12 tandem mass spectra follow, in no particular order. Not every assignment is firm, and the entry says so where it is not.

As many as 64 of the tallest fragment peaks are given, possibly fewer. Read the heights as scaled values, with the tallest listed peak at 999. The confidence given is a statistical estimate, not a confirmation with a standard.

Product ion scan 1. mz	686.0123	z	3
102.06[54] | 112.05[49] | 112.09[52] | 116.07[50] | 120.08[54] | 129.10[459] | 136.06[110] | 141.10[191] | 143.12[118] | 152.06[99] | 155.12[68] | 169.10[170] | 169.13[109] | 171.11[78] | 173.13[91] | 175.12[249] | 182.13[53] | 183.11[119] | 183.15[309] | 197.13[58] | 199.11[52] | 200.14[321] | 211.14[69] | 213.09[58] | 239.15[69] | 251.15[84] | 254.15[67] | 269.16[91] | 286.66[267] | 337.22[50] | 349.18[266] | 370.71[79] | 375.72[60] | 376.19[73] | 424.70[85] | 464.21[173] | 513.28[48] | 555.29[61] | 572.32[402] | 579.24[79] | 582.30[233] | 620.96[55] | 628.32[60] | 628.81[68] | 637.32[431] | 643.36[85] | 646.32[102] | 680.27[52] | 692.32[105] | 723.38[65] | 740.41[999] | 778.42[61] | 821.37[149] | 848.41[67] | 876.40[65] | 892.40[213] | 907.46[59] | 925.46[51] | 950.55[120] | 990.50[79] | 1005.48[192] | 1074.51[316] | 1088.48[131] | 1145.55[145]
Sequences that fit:
  GIARDS[+79.9663]PVETPIPAPVSNR, probability 0.99
Protein match: Defective in methylation-7 protein (dim-7, Q1K7K7) | Precursor neutral mass: 2055.015 Da | Order taken from the database: G1-I2, A3-D5, S6-V8, E9-T10, P11-I12, P15-V16, S17-N18
Assignments: y_1 at 175.12, y_3 at 376.19, y_5 at 572.32, y_5^2 at 286.66, y_6 at 643.36, y_7 at 740.41, y_7^2 at 370.71, y_9 at 950.55, b_2 at 171.11, b_5 at 513.28, b_8 at 876.40, y_5-NH3 at 555.29, y_7-NH3 at 723.38, b_6-H3PO4 at 582.30, b_8-H3PO4 at 778.42, b_9-H3PO4 at 907.46, b_10-H2O at 1088.48, a_2 at 143.12, a_8 at 848.41, imm(E) at 102.06, imm(R-NH3) at 112.09

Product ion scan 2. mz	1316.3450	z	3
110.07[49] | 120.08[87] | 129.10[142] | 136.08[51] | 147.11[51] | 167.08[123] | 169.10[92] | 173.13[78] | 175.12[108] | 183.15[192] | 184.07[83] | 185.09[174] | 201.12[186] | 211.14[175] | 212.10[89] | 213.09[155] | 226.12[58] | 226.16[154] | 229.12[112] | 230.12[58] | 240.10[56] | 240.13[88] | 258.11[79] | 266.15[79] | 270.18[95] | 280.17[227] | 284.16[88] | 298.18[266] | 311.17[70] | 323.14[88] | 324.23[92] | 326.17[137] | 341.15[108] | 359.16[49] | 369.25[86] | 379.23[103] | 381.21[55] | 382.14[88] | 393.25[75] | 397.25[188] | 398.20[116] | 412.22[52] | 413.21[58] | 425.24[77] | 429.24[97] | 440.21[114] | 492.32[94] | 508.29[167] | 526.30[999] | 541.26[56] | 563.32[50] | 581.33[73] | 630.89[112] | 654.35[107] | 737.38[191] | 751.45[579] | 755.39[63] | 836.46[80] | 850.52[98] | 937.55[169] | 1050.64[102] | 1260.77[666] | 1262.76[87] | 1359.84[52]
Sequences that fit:
  SLT[+79.9663]PSINEEQETPDIVPSIVEQTVPILSVPKPPGQK, probability 0.40
  SLTPSINEEQETPDIVPS[+79.9663]IVEQTVPILSVPKPPGQK, probability 0.15
  SLTPSINEEQET[+79.9663]PDIVPSIVEQTVPILSVPKPPGQK, probability 0.15
  SLTPSINEEQETPDIVPSIVEQT[+79.9663]VPILSVPKPPGQK, probability 0.05
Precursor neutral mass: 3946.013 Da
Assignments (best match): y_1 at 147.11, y_4 at 429.24, y_5 at 526.30, y_7 at 751.45, y_8 at 850.52, y_9 at 937.55, y_10 at 1050.64, y_12 at 1260.77, y_12^2 at 630.89, y_13 at 1359.84, b_2 at 201.12, b_3 at 382.14, y_1-H2O at 129.10, y_4-NH3 at 412.22, b_3-H3PO4 at 284.16, b_4-H3PO4 at 381.21, b_6-H3PO4 at 581.33, a_2 at 173.13, internal PS-H2O at 167.08, internal PI-CO at 183.15, internal PS at 185.09, internal PI at 211.14, internal QT-H2O at 212.10, internal PD at 213.09, internal PK at 226.16, internal DI at 229.12, internal QT at 230.12, internal EQ-H2O at 240.10, internal EQ at 258.11, internal PSI-H2O at 280.17, internal PSI at 298.18, internal PIL at 324.23, internal PDI at 326.17, internal IVPS at 397.25, internal PDIV at 425.24, internal PSINE at 541.26, internal PSIVEQ at 654.35

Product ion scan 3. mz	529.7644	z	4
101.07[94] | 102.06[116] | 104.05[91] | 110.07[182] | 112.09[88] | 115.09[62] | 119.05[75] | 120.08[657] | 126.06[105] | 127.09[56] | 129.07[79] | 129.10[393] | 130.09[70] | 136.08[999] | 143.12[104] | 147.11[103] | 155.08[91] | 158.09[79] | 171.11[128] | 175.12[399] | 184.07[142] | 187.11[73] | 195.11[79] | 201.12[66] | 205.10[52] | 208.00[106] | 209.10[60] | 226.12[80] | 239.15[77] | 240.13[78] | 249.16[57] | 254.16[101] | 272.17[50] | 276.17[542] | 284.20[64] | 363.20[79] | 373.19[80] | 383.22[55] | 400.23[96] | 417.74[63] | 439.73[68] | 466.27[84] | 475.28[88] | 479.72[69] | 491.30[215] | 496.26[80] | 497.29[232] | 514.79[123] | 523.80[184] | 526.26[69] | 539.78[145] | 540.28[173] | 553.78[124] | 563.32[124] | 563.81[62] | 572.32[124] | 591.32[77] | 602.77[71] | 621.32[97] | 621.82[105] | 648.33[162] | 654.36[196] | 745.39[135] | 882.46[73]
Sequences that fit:
  KQPQLS[+79.9663]ETEIDIYTSRK, probability 0.55
  KQPQLSET[+79.9663]EIDIYTSRK, probability 0.20
Precursor neutral mass: 2115.028 Da
Assignments (best match): y_1 at 147.11, y_4 at 491.30, y_5 at 654.36, y_7 at 882.46, y_1-H2O at 129.10, y_1-NH3 at 130.09, b_2-H2O at 239.15, b_2-NH3 at 240.13, b_2-H2O^2 at 120.08, imm(Q) at 101.07, imm(E) at 102.06, imm(R-NH3) at 112.09, imm(Y) at 136.08

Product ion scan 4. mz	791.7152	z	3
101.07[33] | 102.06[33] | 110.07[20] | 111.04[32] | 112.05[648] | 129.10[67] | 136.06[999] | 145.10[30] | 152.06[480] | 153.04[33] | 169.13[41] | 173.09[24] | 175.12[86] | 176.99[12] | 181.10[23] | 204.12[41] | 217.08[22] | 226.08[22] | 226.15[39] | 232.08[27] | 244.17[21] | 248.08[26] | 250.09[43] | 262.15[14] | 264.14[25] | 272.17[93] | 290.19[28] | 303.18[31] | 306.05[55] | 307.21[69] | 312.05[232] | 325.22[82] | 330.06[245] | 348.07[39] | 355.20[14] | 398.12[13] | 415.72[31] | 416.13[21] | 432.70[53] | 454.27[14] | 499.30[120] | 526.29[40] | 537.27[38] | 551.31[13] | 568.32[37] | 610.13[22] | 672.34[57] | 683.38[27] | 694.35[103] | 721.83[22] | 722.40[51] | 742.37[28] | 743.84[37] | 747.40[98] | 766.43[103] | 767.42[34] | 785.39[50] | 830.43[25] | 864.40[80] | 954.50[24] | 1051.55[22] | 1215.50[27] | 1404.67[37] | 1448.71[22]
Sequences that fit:
  KPVPEKVEESEEQPTS[+79.9663]PVQR, probability 0.85
Protein match: SH3 domain-containing protein (NCU07012, Q7S8D4) | Precursor neutral mass: 2372.124 Da | Order taken from the database: K1-P2, P4-E5, K6-E8, E9-Q13, P14-S16, P17-V18
Assignments: y_1 at 175.12, y_2 at 303.18, y_4 at 499.30, y_7 at 864.40, y_7^2 at 432.70, b_2 at 226.15, b_3 at 325.22, b_5 at 551.31, b_8^2 at 454.27, y_5-H3PO4 at 568.32, y_7-H3PO4 at 766.43, b_3-H2O at 307.21, imm(Q) at 101.07, imm(E) at 102.06

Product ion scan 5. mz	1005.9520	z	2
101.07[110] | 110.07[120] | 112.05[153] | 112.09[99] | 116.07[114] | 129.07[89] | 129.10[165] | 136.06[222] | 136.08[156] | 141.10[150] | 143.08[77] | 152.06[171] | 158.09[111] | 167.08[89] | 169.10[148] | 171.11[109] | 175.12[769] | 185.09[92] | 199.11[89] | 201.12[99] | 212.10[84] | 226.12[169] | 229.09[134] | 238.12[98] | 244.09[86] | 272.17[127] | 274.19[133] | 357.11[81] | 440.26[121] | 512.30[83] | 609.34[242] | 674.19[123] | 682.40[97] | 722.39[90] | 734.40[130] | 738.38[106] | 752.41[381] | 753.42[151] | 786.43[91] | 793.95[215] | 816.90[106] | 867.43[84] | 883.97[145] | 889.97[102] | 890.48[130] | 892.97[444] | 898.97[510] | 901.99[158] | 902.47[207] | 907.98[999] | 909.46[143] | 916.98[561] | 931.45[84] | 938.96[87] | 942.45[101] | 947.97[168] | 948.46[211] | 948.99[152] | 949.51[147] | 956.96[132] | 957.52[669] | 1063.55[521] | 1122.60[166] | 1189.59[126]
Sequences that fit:
  S[+79.9663]SSIIRGS[+79.9663]PVEEAYTVR, probability 0.50
  SSS[+79.9663]IIRGS[+79.9663]PVEEAYTVR, probability 0.30
  SS[+79.9663]SIIRGS[+79.9663]PVEEAYTVR, probability 0.15
Protein match: VOC domain-containing protein (NCU02429, Q7S3Y0) | Precursor neutral mass: 2009.889 Da
Assignments (best match): y_1 at 175.12, y_2 at 274.19, y_5 at 609.34, y_6 at 738.38, y_7 at 867.43, y_9 at 1063.55, y_1-NH3 at 158.09, y_11-H3PO4 at 1189.59, y_14-H3PO4^2 at 786.43, b_3-H3PO4 at 244.09, p-H3PO4^2 at 956.96, imm(R-NH3) at 112.09, imm(Y) at 136.08

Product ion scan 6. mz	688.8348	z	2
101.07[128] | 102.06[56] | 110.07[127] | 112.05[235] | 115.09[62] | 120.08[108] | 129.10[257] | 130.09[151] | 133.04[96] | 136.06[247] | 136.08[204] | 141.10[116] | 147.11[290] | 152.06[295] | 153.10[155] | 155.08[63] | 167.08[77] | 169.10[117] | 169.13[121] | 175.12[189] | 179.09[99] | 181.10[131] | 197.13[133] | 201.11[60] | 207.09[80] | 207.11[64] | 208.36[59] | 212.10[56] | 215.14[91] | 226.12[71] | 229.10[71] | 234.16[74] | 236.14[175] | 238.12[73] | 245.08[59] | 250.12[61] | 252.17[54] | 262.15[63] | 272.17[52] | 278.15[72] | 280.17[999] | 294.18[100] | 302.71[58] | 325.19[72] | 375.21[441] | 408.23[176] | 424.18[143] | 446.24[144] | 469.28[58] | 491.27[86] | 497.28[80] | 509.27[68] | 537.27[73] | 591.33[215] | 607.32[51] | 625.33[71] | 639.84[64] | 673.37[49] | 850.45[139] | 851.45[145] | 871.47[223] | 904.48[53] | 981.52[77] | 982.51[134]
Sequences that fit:
  T[+79.9663]PVQPTGGLAPMK, probability 0.99
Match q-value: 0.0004 | Protein match: Pre-mRNA splicing factor (NCU01913, Q7SH93) | Precursor neutral mass: 1375.655 Da | Order taken from the database: T1-Q4, P5-T6, G7-L9
Assignments: y_1 at 147.11, y_2 at 278.15, y_3 at 375.21, y_4 at 446.24, y_7 at 673.37, y_9 at 871.47, y_1-H2O at 129.10, y_1-NH3 at 130.09, y_10-H2O at 981.52, y_10-NH3 at 982.51, y_10-H2O^2 at 491.27, b_2-H3PO4 at 181.10, b_3-H3PO4 at 280.17, b_4-H3PO4 at 408.23, b_10-H3PO4 at 904.48, p-H3PO4^2 at 639.84, internal PVQ at 325.19, imm(Q) at 101.07

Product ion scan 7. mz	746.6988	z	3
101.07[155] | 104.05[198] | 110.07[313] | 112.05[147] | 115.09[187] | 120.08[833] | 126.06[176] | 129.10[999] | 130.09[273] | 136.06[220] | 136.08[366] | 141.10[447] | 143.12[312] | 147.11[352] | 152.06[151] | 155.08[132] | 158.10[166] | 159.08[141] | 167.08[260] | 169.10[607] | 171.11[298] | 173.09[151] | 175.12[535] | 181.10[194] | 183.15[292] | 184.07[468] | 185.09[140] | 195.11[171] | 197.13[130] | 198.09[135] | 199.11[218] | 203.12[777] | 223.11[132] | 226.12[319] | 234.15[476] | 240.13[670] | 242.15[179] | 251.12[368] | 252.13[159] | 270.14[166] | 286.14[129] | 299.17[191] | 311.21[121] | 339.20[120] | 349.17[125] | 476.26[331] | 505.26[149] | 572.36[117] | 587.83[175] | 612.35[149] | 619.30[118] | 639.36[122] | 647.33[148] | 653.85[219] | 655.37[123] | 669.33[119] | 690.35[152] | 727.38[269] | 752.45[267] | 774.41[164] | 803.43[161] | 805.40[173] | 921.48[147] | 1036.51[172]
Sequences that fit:
  QRDIVDGKDS[+79.9663]QILANGVDSK, probability 0.90
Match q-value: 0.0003 | Protein match: 40S ribosomal protein S18 (NCU00475, Q7RXX0) | Precursor neutral mass: 2237.075 Da | Order taken from the database: Q1-V5, G7-I12, G16-V17
Assignments: y_1 at 147.11, y_2 at 234.15, y_3 at 349.17, y_5 at 505.26, y_6 at 619.30, y_7 at 690.35, y_8 at 803.43, b_5 at 612.35, b_6 at 727.38, y_1-H2O at 129.10, y_1-NH3 at 130.09, a_1 at 101.07

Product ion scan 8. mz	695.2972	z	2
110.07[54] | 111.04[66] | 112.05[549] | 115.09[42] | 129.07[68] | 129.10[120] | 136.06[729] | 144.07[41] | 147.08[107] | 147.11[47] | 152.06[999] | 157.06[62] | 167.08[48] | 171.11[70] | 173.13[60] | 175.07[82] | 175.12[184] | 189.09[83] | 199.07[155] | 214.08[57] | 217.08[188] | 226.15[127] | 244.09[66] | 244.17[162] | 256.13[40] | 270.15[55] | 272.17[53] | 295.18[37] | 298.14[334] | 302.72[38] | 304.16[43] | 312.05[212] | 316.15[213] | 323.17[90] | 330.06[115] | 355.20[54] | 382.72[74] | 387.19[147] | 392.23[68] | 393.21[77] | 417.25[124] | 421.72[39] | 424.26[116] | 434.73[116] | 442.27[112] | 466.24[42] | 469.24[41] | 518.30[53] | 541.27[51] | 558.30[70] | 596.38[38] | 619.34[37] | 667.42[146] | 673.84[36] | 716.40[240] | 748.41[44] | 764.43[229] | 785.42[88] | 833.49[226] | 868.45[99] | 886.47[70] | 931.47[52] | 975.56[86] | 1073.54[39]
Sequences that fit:
  SSSGSTS[+79.9663]PTTLER, probability 0.98
Protein match: Uncharacterized protein (NCU00074, Q7RX76) | Precursor neutral mass: 1388.580 Da | Order taken from the database: S3-S7
Assignments: y_1 at 175.12, y_2 at 304.16, y_3 at 417.25, y_4 at 518.30, y_5 at 619.34, y_6 at 716.40, b_2 at 175.07, y_7-H3PO4 at 785.42, y_7-H3PO4^2 at 393.21, y_8-H3PO4 at 886.47, b_2-H2O at 157.06, b_3-H2O at 244.09, a_2 at 147.08

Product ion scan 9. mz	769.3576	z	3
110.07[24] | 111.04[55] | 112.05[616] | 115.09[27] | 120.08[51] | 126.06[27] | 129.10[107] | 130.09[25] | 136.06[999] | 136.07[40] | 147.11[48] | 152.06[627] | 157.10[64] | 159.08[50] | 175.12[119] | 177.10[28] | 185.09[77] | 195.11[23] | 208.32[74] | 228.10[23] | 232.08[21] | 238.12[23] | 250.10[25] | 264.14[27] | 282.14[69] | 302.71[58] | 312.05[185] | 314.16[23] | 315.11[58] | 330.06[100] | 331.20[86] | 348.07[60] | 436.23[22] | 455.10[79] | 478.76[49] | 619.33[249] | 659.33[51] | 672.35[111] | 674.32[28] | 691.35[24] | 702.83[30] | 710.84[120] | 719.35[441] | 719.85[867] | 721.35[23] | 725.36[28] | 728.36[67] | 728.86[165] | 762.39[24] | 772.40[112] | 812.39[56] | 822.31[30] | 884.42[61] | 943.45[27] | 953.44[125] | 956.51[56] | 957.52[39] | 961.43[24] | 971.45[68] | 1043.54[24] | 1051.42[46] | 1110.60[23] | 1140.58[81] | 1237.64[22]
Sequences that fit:
  ARAESSASAAS[+79.9663]PPSPTVAQEPSK, probability 0.25
  ARAESS[+79.9663]ASAASPPSPTVAQEPSK, probability 0.25
  ARAES[+79.9663]SASAASPPSPTVAQEPSK, probability 0.25
  ARAESSAS[+79.9663]AASPPSPTVAQEPSK, probability 0.15
Protein match: Vacuolar membrane protease (9G6.250, Q1K7M0) | Precursor neutral mass: 2305.051 Da
Assignments (best match): y_1 at 147.11, y_3 at 331.20, y_6 at 659.33, y_9 at 956.51, y_9^2 at 478.76, y_10 at 1043.54, y_11 at 1140.58, y_12 at 1237.64, y_12^2 at 619.33, y_13^2 at 702.83, y_1-H2O at 129.10, y_1-NH3 at 130.09, y_3-H2O^2 at 157.10, b_10-H2O at 884.42, b_11-H3PO4 at 971.45, b_11-H2O at 1051.42

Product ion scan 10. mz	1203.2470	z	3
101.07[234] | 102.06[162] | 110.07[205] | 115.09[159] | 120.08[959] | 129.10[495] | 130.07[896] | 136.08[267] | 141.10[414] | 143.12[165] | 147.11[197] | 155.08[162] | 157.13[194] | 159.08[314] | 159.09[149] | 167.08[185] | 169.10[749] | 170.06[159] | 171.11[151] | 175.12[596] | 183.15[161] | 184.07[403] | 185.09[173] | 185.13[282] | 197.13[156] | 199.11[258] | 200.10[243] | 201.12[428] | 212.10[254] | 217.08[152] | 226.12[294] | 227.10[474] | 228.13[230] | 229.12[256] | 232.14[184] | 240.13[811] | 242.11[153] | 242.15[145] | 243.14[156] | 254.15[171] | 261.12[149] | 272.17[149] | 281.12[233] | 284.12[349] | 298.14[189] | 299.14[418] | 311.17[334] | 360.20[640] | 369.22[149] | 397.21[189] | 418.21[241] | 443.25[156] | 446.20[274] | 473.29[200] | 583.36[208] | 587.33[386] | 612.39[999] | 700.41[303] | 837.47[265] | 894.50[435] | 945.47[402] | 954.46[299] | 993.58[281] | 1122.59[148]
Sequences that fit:
  SATGFSELEASSLAVGLPEGLMGNS[+79.9663]EVGHLNIGAGR, probability 0.75
Precursor neutral mass: 3606.719 Da
Assignments: y_1 at 175.12, y_2 at 232.14, y_4 at 360.20, y_5 at 473.29, y_6 at 587.33, y_7 at 700.41, y_8 at 837.47, y_9 at 894.50, y_11 at 1122.59, b_2 at 159.08, y_19-H3PO4^2 at 945.47, b_3-H2O at 242.11, b_4-H2O at 299.14, b_5-H2O at 446.20, internal AVG at 228.13, internal IGA at 242.15, internal PEG at 284.12, internal GLPE at 397.21, imm(E) at 102.06, imm(H) at 110.07, imm(F) at 120.08

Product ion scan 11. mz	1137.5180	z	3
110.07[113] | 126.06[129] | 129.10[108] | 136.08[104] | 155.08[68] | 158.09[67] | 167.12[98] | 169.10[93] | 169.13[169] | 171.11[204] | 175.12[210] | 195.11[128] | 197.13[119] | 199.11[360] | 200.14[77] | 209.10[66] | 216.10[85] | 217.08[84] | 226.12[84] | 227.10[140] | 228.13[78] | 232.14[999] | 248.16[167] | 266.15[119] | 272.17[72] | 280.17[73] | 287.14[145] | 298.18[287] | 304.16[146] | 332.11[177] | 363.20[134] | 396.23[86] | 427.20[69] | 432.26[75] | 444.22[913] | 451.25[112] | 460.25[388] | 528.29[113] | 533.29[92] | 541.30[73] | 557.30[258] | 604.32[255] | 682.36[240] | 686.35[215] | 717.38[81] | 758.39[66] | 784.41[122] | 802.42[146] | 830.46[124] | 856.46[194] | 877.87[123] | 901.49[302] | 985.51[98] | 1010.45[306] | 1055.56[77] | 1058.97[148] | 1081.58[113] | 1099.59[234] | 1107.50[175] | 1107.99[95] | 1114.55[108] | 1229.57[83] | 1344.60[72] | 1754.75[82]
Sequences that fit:
  TPVPVAQHAPTPPPPAPES[+79.9663]DDDEEGIEIPDGR, probability 0.99
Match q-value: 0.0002 | Protein match: Diploid state maintenance protein chpA (NCU03087, V5IRK3) | Precursor neutral mass: 3409.532 Da | Order taken from the database: T1-P2, P4-H8, P10-T11, P12-D20, G25-I26, P29-D30
Assignments: y_1 at 175.12, y_2 at 232.14, y_4 at 444.22, y_5 at 557.30, y_6 at 686.35, y_8 at 856.46, y_10 at 1114.55, y_11 at 1229.57, y_12 at 1344.60, b_2 at 199.11, b_3 at 298.18, b_8 at 830.46, b_9 at 901.49, b_9^2 at 451.25, b_11 at 1099.59, y_1-NH3 at 158.09, y_4-NH3 at 427.20, y_16-H3PO4 at 1754.75, y_16-H3PO4^2 at 877.87, y_19-H3PO4^2 at 1010.45, y_20-H3PO4^2 at 1058.97, y_21-H3PO4^2 at 1107.50, b_3-H2O at 280.17, b_11-H2O at 1081.58, b_11-H2O^2 at 541.30, a_2 at 171.11, internal PP-CO at 167.12, internal AP at 169.10, internal PV-CO at 169.13, internal PP at 195.11, internal PV at 197.13, internal HA at 209.10, internal PE at 227.10, internal PPA at 266.15, internal PPPA at 363.20, internal PVAQ at 396.23, internal PVAQHA at 604.32, imm(H) at 110.07

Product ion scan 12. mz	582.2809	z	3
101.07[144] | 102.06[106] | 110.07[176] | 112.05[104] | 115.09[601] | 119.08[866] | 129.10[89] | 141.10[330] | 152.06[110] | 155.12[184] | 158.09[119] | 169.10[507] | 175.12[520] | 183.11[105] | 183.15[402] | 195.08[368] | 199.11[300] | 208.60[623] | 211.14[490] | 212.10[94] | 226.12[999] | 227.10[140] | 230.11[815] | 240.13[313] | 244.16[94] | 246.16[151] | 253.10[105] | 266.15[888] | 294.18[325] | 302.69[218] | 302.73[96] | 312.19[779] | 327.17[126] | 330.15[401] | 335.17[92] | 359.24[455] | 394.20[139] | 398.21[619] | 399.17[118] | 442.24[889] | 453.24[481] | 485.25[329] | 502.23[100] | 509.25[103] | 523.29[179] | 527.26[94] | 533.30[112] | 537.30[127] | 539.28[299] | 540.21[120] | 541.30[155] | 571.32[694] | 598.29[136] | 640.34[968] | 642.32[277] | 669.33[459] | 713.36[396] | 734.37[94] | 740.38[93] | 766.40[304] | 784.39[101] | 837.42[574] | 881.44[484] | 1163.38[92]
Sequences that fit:
  TQPLTPQPAAAEPTS[+79.9663]R, probability 0.60
  TQPLTPQPAAAEPT[+79.9663]SR, probability 0.40
Protein match: CAP-Gly domain-containing protein (NCU07400, Q7S1L4) | Precursor neutral mass: 1743.821 Da
Assignments (best match): y_1 at 175.12, y_4 at 540.21, b_2 at 230.11, b_3 at 327.17, b_5 at 541.30, b_7 at 766.40, y_1-NH3 at 158.09, y_4-H3PO4 at 442.24, y_6-H3PO4 at 642.32, y_7-H3PO4 at 713.36, y_8-H3PO4 at 784.39, y_9-H3PO4 at 881.44, b_2-H2O at 212.10, b_5-H2O at 523.29, internal PAA at 240.13, internal PLT-H2O at 294.18, internal PLT at 312.19, imm(Q) at 101.07, imm(E) at 102.06

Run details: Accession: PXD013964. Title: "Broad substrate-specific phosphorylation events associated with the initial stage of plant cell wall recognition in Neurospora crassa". The sample under study is from Neurospora crassa. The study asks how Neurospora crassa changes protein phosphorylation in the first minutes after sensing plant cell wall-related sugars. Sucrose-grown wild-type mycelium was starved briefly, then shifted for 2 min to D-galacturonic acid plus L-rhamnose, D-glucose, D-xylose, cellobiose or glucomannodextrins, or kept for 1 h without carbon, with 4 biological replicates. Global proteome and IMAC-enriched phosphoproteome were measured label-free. The sample was digested using trypsin. MS used: Q Exactive.